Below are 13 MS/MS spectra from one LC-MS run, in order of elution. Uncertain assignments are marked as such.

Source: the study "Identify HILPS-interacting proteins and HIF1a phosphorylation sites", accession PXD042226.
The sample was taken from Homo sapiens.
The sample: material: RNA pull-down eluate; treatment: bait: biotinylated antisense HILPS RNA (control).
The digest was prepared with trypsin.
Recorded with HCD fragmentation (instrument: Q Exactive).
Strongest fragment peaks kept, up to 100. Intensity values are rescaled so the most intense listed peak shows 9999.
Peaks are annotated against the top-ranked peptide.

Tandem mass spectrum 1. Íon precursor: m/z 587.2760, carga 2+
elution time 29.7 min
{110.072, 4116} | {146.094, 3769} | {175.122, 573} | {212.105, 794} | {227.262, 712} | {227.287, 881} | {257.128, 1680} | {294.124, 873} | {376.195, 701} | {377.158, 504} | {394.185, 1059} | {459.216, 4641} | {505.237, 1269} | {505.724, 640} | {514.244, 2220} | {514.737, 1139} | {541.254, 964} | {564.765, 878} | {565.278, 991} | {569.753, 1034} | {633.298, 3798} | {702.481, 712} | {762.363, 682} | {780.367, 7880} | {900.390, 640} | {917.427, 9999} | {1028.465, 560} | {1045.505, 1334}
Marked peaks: 175.122 [y1 +R] | 376.195 [y3 +NS] | 505.237 [y4 +E] | 633.298 [y5 +Q] | 780.367 [y6 +F] | 917.427 [y7 +H] | 459.216 [y7^2] | 257.128 [b2 +(cam)-AQ] | 394.185 [b3 +H] | 541.254 [b4 +F] | 762.363 [y6-18] | 1028.465 [y8-17] | 514.244 [y8-18^2] | 514.737 [y8-17^2] | 377.158 [b3-17] | 110.072 [immonium H]
Match: (cam)-AQHFQENSR
Confidence: 70%
Observed mass: 1172.537 Da

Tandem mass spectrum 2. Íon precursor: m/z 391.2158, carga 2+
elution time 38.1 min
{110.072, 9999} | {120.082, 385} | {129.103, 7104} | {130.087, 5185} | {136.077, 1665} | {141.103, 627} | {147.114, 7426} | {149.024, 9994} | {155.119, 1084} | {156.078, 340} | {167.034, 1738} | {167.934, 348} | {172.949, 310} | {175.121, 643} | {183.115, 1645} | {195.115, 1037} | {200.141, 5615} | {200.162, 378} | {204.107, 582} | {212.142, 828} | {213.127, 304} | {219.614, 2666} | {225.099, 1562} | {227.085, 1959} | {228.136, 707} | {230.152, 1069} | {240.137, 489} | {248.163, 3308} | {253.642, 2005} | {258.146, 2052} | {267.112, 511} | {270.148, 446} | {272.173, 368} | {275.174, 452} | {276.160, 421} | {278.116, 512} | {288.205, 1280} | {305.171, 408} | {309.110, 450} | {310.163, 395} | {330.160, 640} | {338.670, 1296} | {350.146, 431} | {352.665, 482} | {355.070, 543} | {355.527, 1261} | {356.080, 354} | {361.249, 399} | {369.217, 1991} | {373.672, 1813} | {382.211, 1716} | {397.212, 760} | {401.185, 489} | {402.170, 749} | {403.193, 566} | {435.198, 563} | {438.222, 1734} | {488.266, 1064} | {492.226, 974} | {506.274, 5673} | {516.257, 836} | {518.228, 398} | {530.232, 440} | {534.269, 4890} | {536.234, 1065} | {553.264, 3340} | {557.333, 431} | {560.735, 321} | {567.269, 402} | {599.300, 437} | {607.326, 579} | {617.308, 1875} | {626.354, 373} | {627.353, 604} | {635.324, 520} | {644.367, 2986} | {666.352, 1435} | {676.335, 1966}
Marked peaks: 147.114 [y1 +K] | 248.163 [y2 +T] | 557.333 [y5 +D(-h2o)LV] | 644.367 [y6 +S] | 225.099 [b2 +HS] | 435.198 [b4 +D(-h2o)L] | 534.269 [b5 +V] | 635.324 [b6 +T] | 129.103 [y1-18] | 130.087 [y1-17] | 230.152 [y2-18] | 626.354 [y6-18] | 516.257 [b5-18] | 617.308 [b6-18] | 506.274 [a5] | 607.326 [a6] | 382.211 [p-18^2] | 397.212 [int. SD(-h2o)LV] | 110.072 [immonium H]
Match: HSD(-h2o)LVTK
Confidence: 85%
Chemical formula: C34H56N10O11
Source protein: Acetyl-CoA carboxylase 1 (ACACA, Q13085)
Protein positions: 1429-1435
Observed mass: 780.417 Da
Order not fixed by the main ion series: D3-L4

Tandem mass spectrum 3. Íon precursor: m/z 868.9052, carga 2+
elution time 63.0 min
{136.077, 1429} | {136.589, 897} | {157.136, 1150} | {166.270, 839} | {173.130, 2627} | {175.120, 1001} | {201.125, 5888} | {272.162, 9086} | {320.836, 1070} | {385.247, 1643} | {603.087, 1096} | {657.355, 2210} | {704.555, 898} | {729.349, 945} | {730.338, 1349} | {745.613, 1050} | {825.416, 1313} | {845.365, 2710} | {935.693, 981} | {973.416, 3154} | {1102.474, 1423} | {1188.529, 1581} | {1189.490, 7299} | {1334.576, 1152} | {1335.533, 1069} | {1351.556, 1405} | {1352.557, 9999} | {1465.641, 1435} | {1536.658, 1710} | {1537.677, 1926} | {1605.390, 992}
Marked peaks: 175.120 [y1 +R] | 730.338 [y6] | 845.365 [y7 +D] | 973.416 [y8 +Q] | 1102.474 [y9 +E] | 1189.490 [y10 +S] | 1352.557 [y11 +Y] | 1465.641 [y12 +I] | 1536.658 [y13 +A] | 201.125 [b2 +TV] | 272.162 [b3 +A] | 385.247 [b4 +I] | 1334.576 [y11-18] | 1335.533 [y11-17] | 173.130 [a2] | 136.077 [immonium Y]
Match: TVAIYSEQDTGQ(deam)MHR
Confidence: 90%
Chemical formula: C72H113N21O27S
Source protein: Pyruvate carboxylase, mitochondrial (PC, P11498)
Protein positions: 63-77
Observed mass: 1735.796 Da
Order not fixed by the main ion series: T1-V2, T10-H14

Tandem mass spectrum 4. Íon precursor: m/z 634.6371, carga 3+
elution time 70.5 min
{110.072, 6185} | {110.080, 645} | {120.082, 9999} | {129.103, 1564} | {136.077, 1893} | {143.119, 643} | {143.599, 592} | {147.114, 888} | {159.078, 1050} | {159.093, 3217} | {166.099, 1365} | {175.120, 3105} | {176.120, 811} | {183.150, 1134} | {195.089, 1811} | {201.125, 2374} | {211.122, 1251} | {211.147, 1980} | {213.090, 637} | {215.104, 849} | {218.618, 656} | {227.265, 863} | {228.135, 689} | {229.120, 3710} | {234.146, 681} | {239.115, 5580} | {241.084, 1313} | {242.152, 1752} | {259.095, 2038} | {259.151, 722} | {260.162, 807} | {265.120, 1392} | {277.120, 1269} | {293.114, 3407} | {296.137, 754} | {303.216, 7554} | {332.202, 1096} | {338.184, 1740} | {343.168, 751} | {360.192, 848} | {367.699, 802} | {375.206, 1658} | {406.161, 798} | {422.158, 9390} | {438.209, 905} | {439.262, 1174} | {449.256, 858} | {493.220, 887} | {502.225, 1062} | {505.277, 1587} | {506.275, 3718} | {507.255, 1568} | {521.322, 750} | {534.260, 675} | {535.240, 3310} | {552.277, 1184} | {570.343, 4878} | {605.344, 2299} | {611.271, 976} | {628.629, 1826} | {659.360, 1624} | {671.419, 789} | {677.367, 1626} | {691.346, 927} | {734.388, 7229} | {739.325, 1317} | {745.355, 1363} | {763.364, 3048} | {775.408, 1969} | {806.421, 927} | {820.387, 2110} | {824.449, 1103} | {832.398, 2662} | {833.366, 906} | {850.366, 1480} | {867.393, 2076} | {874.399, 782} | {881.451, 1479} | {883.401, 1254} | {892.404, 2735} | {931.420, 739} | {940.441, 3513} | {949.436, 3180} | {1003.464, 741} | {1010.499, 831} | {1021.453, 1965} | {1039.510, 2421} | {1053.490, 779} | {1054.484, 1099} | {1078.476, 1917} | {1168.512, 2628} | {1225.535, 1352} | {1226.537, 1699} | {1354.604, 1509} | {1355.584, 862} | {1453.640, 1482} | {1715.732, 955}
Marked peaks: 175.120 [y1 +R] | 303.216 [y2 +K] | 505.277 [y4 +SD] | 763.364 [y6 +EE] | 892.404 [y7 +E] | 1021.453 [y8 +E] | 1168.512 [y9 +F] | 296.137 [b2 +H(cam)T] | 506.275 [b4 +PL] | 605.344 [b5 +V] | 734.388 [b6 +E] | 367.699 [b6^2] | 881.451 [b7 +F] | 1010.499 [b8 +E] | 143.599 [y2-17^2] | 745.355 [y6-18] | 874.399 [y7-18] | 502.225 [y8-18^2] | 628.629 [p-18^3] | 406.161 [int. EFE] | 110.072 [immonium H] | 120.082 [immonium F]
Match: H(cam)TPLVEFEEEESDKR
Confidence: 35%
Could also be: (cam)-HTPLVEFEEEESDKR, probability 20%; HTPLVEFE(cam)EEESDKR, probability 5%
Observed mass: 1900.889 Da

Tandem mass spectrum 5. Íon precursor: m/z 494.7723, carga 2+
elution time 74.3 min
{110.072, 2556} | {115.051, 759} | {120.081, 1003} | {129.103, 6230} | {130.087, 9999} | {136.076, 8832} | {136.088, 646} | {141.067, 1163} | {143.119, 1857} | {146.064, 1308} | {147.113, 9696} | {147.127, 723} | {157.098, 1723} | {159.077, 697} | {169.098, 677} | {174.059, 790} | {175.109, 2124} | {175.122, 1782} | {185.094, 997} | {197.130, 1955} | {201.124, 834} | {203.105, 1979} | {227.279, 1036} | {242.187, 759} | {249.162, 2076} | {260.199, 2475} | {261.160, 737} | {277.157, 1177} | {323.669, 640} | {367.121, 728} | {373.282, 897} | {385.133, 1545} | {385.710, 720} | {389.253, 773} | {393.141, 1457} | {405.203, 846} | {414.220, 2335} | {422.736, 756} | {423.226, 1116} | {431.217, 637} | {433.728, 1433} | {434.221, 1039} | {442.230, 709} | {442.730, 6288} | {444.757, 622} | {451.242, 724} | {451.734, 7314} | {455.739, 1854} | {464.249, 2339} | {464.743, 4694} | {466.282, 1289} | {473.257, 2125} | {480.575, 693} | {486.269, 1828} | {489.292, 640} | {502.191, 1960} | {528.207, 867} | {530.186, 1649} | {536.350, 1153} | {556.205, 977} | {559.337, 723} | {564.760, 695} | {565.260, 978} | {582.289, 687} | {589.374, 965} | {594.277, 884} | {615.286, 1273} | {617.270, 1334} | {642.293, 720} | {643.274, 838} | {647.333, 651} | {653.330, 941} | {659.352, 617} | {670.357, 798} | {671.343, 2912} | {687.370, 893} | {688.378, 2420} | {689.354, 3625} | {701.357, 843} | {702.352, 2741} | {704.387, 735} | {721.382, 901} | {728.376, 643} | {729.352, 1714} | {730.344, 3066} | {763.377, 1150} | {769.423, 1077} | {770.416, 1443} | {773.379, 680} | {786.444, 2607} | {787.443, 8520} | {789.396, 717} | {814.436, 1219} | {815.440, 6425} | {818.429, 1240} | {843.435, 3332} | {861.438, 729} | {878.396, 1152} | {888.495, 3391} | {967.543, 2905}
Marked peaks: 147.113 [y1 +K] | 260.199 [y2 +I] | 373.282 [y3 +L] | 536.350 [y4 +Y] | 687.370 [y5 +E(na)] | 786.444 [y6 +V] | 203.105 [b2 +TT] | 729.352 [b6] | 129.103 [y1-18] | 130.087 [y1-17] | 242.187 [y2-18] | 670.357 [y5-17] | 769.423 [y6-17] | 185.094 [b2-18] | 175.109 [a2] | 701.357 [a6] | 486.269 [p-17^2] | 136.076 [immonium Y]
Match: TTVEYLIK with a sodium ion in place of a proton (+21.982 Da); the site is not settled
Confidence: 90%
Source protein: Acetyl-CoA carboxylase 1 (ACACA, Q13085)
Protein positions: 589-596
Observed mass: 987.530 Da

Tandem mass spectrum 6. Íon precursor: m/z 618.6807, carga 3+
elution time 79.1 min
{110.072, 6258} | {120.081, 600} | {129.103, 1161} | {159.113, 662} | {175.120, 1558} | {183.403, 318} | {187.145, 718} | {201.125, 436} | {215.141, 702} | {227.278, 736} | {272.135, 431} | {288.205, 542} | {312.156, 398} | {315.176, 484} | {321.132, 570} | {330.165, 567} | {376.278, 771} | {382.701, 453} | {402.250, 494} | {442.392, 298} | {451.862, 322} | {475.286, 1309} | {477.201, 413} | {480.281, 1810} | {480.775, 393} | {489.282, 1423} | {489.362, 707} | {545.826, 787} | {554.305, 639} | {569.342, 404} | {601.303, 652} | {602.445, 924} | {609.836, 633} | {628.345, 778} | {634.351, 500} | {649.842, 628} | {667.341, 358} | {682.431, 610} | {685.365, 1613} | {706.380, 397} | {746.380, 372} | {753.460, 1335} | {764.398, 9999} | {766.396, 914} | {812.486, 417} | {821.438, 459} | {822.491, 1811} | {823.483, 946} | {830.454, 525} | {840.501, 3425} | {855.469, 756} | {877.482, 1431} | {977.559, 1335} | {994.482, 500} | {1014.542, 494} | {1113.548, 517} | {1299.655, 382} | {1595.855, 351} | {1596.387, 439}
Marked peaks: 175.120 [y1 +R] | 288.205 [y2 +L] | 667.341 [y5 +SYE] | 764.398 [y6 +P] | 382.701 [y6^2] | 877.482 [y7 +L] | 1014.542 [y8 +H] | 569.342 [b5] | 682.431 [b6 +I] | 753.460 [b7 +A] | 840.501 [b8 +S] | 977.559 [b9 +H] | 489.282 [b9^2] | 545.826 [b10^2 +L] | 746.380 [y6-18] | 634.351 [y11-18^2] | 822.491 [b8-18] | 823.483 [b8-17] | 480.281 [b9-18^2] | 480.775 [b9-17^2] | 477.201 [int. PSYE] | 110.072 [immonium H]
Match: ARQ(deam)VLIASHLPSYELR
Confidence: 95%
Chemical formula: C83H136N24O24
Source protein: Acetyl-CoA carboxylase 1 (ACACA, Q13085)
Protein positions: 1081-1096
Observed mass: 1853.020 Da
Order not fixed by the main ion series: A1-L5, S12-E14

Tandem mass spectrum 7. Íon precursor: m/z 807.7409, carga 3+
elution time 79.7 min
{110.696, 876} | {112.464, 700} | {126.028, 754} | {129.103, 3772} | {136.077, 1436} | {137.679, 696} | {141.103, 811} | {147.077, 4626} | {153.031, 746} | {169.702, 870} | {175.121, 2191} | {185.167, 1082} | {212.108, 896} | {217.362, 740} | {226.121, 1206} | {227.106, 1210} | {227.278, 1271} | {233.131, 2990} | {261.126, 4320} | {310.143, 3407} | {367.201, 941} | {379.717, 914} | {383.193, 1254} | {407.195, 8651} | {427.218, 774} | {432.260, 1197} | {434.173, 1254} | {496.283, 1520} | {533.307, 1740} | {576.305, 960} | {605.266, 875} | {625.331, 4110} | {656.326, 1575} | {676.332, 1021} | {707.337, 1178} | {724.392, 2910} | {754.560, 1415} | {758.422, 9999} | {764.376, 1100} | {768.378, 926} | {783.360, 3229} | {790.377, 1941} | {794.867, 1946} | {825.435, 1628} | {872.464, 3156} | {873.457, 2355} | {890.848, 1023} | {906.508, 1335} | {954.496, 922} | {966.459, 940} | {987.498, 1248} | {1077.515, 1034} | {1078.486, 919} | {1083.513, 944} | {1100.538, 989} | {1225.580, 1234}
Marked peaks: 175.121 [y1 +R] | 432.260 [y4 +SAV] | 533.307 [y5 +T] | 758.422 [y7 +PQ] | 379.717 [y7^2] | 872.464 [y8 +N] | 1100.538 [y10 +NN] | 656.326 [y12^2 +PN] | 383.193 [b3 +(cam)-VPE] | 496.283 [b4 +I] | 625.331 [b5 +E] | 724.392 [b6 +V] | 825.435 [b7 +T] | 1083.513 [y10-17] | 676.332 [y13-17^2] | 790.377 [y15-17^2] | 906.508 [b8-18] | 129.103 [a1] | 226.121 [int. PQ] | 227.106 [int. PE]
Match: (cam)-VPEIEVTVEGPNNNNPQTSAVR
Confidence: 70%
Observed mass: 2420.201 Da

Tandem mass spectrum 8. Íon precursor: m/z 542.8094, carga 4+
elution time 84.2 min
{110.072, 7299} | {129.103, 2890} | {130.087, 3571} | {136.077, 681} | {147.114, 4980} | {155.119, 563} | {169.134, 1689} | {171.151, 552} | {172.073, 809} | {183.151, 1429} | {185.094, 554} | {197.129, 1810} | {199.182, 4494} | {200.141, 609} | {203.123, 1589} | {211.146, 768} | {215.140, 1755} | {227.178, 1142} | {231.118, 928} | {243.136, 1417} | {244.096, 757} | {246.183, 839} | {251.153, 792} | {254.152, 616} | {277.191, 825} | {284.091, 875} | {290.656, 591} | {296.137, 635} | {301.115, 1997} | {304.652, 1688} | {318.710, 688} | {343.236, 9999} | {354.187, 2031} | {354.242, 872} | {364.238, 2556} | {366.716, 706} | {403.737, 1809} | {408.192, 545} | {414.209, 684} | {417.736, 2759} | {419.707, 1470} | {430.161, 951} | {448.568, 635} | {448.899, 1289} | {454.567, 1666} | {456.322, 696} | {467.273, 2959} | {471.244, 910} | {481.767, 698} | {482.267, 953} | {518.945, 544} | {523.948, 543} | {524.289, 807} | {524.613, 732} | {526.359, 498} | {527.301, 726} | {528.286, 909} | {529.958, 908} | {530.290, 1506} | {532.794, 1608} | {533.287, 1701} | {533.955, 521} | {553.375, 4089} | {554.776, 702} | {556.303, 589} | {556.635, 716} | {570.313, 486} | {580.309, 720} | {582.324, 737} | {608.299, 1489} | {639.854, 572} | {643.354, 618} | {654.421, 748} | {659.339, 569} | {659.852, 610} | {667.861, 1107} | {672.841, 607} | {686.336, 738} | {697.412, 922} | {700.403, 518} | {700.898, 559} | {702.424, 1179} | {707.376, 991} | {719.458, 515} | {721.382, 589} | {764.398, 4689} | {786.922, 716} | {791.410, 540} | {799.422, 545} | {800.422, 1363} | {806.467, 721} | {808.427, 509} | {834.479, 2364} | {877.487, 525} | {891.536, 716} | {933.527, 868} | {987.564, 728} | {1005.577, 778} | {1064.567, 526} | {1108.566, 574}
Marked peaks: 147.114 [y1 +K] | 246.183 [y2 +V] | 343.236 [y3 +P] | 456.322 [y4 +I] | 553.375 [y5 +P] | 277.191 [y5^2] | 654.421 [y6 +T] | 891.536 [y9 +GPT(-h2o)] | 1005.577 [y10 +N] | 227.178 [b2 +LL] | 364.238 [b3 +H] | 527.301 [b4 +Y] | 697.412 [b6 +LG] | 834.479 [b7 +H] | 417.736 [b7^2] | 933.527 [b8 +V] | 467.273 [b8^2] | 1064.567 [b9 +M] | 532.794 [b9^2] | 582.324 [b10^2 +V] | 667.861 [b12^2 +NG] | 808.427 [b15^2 +PT(-h2o)T] | 129.103 [y1-18] | 130.087 [y1-17] | 318.710 [y6-18^2] | 719.458 [y7-18] | 987.564 [y10-18] | 659.339 [b12-17^2] | 707.376 [b13-18^2] | 799.422 [b15-18^2] | 199.182 [a2] | 806.467 [a7] | 169.134 [int. PV-28] | 172.073 [int. NG] | 183.151 [int. PI-28] | 185.094 [int. T(-h2o)T] | 197.129 [int. PV] | 203.123 [int. VM-28] | 211.146 [int. PI] | 231.118 [int. VM] | 251.153 [int. LH] | 110.072 [immonium H] | 136.077 [immonium Y]
Match: LLHYLGHVMVNGPT(-h2o)TPIPVK
Confidence: 70%
Could also be: LLHYLGHVMVNGPTT(-h2o)PIPVK, probability 20%
Source protein: Pyruvate carboxylase, mitochondrial (PC, P11498)
Protein positions: 500-519
Observed mass: 2167.208 Da

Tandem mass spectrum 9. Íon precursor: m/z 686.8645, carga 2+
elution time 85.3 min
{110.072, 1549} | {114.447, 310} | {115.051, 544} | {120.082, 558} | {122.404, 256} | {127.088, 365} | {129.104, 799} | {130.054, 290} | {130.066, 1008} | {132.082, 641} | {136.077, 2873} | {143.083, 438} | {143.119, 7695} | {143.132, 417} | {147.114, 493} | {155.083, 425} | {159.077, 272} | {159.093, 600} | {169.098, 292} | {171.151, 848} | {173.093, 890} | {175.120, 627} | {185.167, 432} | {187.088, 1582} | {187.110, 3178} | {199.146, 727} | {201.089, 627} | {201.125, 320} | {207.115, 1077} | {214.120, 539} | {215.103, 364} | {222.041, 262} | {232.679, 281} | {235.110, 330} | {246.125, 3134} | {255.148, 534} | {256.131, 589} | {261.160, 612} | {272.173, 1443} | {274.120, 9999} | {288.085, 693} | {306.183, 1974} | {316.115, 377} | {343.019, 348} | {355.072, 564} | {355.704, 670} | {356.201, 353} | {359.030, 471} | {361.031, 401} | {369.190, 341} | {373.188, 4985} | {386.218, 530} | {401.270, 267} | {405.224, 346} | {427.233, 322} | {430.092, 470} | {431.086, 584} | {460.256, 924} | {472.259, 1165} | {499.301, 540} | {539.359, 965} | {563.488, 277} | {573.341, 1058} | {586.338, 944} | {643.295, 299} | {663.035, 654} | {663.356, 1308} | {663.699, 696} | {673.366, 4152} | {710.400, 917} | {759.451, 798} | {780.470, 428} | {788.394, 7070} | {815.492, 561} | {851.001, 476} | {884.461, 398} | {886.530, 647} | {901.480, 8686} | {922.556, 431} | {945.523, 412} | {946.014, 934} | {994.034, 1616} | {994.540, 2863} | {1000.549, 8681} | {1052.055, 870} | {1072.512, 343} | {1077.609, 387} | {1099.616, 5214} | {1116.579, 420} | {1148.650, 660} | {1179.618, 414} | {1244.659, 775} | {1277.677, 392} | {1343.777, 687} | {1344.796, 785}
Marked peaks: 175.120 [y1 +R] | 272.173 [y2 +P] | 386.218 [y3 +N] | 499.301 [y4 +I] | 586.338 [y5 +S] | 673.366 [y6 +S] | 788.394 [y7 +D] | 901.480 [y8 +I] | 1000.549 [y9 +V] | 1099.616 [y10 +V] | 274.120 [b2 +SW] | 373.188 [b3 +V] | 472.259 [b4 +V] | 255.148 [y2-17] | 369.190 [y3-17] | 884.461 [y8-17] | 246.125 [a2] | 171.151 [int. VV-28] | 199.146 [int. VV] | 201.125 [int. SI] | 159.093 [immonium W]
Match: SWVVIDSSINPR
Confidence: 99%
Chemical formula: C61H97N17O19
Source protein: Acetyl-CoA carboxylase 1 (ACACA, Q13085)
Protein positions: 2092-2103
Observed mass: 1371.714 Da
Order not fixed by the main ion series: S1-W2

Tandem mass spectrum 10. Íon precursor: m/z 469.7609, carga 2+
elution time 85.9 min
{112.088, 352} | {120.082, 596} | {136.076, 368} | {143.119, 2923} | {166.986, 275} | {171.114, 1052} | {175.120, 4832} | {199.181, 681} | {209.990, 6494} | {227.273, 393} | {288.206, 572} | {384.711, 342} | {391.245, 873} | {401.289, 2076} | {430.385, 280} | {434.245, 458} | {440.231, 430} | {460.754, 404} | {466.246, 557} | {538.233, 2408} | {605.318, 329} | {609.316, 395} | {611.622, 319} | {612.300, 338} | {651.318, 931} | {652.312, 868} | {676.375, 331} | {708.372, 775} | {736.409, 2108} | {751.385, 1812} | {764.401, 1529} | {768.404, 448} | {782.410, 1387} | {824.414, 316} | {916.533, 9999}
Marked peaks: 175.120 [y1 +R] | 288.206 [y2 +L] | 401.289 [y3 +L] | 768.404 [y6 +VMD(na)] | 384.711 [y6^2] | 434.245 [y7^2 +V] | 171.114 [b2 +AV] | 538.233 [b5 +VMD(na)] | 651.318 [b6 +L] | 764.401 [b7 +L] | 652.312 [y5-17] | 751.385 [y6-17] | 143.119 [a2] | 736.409 [a7] | 460.754 [p-18^2] | 112.088 [immonium R-17]
Match: AVVMDLLR with a sodium ion in place of a proton (+21.982 Da) (unlocalised)
Confidence: 90%
Source protein: Acetyl-CoA carboxylase 1 (ACACA, Q13085)
Protein positions: 985-992
Observed mass: 937.507 Da

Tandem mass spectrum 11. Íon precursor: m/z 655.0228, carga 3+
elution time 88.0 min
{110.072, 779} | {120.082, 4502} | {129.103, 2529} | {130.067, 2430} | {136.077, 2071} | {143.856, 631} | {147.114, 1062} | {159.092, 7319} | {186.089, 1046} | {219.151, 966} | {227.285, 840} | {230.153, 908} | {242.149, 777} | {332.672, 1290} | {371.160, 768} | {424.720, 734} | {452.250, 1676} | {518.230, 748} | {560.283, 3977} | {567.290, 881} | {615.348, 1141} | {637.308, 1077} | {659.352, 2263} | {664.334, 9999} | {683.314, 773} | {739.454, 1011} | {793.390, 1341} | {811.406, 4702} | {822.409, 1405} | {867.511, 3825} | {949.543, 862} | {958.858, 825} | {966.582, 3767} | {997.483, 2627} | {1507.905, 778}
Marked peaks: 147.114 [y1 +K] | 452.250 [y4 +SAF] | 664.334 [y6 +PD] | 332.672 [y6^2] | 811.406 [y7 +F] | 997.483 [y8 +W] | 739.454 [b7] | 867.511 [b8 +Q] | 966.582 [b9 +V] | 129.103 [y1-18] | 793.390 [y7-18] | 949.543 [b9-17] | 186.089 [int. GQ] | 371.160 [int. PDSA] | 518.230 [int. PDSAF] | 120.082 [immonium F] | 159.092 [immonium W]
Match: KIIQQAGQVWFPDSAFK
Confidence: 90%
Chemical formula: C93H139N23O24
Source protein: Acetyl-CoA carboxylase 1 (ACACA, Q13085)
Protein positions: 2009-2025
Observed mass: 1962.047 Da
Order not fixed by the main ion series: K1-G7, P12-D13, S14-F16

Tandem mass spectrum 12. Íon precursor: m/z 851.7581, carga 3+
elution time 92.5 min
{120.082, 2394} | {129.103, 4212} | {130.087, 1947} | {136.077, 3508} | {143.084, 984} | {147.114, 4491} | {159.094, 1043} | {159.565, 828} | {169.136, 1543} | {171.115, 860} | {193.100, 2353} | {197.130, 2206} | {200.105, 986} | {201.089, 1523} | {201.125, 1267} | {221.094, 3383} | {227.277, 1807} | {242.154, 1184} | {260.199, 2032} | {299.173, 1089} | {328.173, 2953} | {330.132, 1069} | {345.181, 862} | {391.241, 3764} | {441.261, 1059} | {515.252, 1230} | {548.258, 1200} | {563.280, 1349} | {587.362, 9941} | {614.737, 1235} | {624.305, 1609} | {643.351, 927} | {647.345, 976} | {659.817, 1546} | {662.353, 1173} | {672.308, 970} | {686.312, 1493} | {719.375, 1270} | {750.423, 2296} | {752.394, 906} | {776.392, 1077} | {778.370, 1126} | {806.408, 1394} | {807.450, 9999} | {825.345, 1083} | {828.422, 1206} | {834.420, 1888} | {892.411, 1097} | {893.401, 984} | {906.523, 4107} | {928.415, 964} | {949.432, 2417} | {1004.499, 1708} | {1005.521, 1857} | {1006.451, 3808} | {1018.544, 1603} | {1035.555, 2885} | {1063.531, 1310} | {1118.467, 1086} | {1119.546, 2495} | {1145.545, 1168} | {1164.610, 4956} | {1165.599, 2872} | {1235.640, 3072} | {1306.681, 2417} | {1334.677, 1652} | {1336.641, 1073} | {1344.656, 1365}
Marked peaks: 147.114 [y1 +K] | 260.199 [y2 +I] | 391.241 [y3 +M] | 587.362 [y5 +PV] | 750.423 [y6 +Y] | 807.450 [y7 +G] | 906.523 [y8 +V] | 1035.555 [y9 +E] | 1164.610 [y10 +E] | 1235.640 [y11 +A] | 1306.681 [y12 +A] | 221.094 [b2 +GY] | 563.280 [b5 +VKD] | 662.353 [b6 +V] | 834.420 [b7 +D(cam)] | 949.432 [b8 +D] | 1006.451 [b9 +G] | 1119.546 [b10 +L] | 624.305 [b11^2 +Q] | 659.817 [b12^2 +A] | 129.103 [y1-18] | 130.087 [y1-17] | 1018.544 [y9-17] | 193.100 [a2] | 806.408 [a7] | 143.084 [int. AA] | 169.136 [int. PV-28] | 171.115 [int. GL] | 197.130 [int. PV] | 200.105 [int. QA] | 201.089 [int. AE] | 299.173 [int. GLQ] | 328.173 [int. PVM] | 330.132 [int. AEE] | 515.252 [int. KDVD(cam)] | 136.077 [immonium Y]
Match: GYVKDVD(cam)DGLQAAEEVGYPVMIK
Confidence: 45%
Could also be: GYVKDVDD(cam)GLQAAEEVGYPVMIK, probability 10%; GYVK(cam)DVDDGLQAAEEVGYPVMIK, probability 10%; GYVKD(cam)VDDGLQAAEEVGYPVMIK, probability 10%
Observed mass: 2552.252 Da

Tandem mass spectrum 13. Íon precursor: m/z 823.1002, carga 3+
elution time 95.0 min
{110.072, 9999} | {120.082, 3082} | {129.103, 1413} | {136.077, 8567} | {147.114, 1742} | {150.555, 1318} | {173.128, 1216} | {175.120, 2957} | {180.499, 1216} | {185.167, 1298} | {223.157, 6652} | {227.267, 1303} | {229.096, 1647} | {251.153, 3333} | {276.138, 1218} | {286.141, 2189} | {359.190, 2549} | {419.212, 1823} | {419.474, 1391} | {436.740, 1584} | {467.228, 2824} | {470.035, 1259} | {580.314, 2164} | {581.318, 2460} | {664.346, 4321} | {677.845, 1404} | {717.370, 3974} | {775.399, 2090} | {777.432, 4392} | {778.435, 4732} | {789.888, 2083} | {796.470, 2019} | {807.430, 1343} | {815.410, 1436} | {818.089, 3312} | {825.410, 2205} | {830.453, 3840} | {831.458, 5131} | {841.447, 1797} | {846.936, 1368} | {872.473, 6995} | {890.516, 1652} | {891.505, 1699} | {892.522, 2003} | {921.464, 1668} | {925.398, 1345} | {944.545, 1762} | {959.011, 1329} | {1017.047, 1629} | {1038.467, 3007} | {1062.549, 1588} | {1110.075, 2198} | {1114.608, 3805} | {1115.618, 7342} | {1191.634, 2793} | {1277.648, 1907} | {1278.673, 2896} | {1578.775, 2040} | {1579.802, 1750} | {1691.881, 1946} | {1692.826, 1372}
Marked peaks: 175.120 [y1 +R] | 467.228 [y3 +YE] | 580.314 [y4 +L] | 717.370 [y5 +H] | 359.190 [y5^2] | 830.453 [y6 +L] | 1114.608 [y9 +GNI] | 251.153 [b2 +HI] | 664.346 [b5 +E(cam)VQ] | 777.432 [b6 +I] | 890.516 [b7 +L] | 223.157 [a2] | 286.141 [int. LGD] | 110.072 [immonium H] | 136.077 [immonium Y]
Match: HIE(cam)VQILGDQYGNILHLYER
Confidence: 70%
Observed mass: 2466.279 Da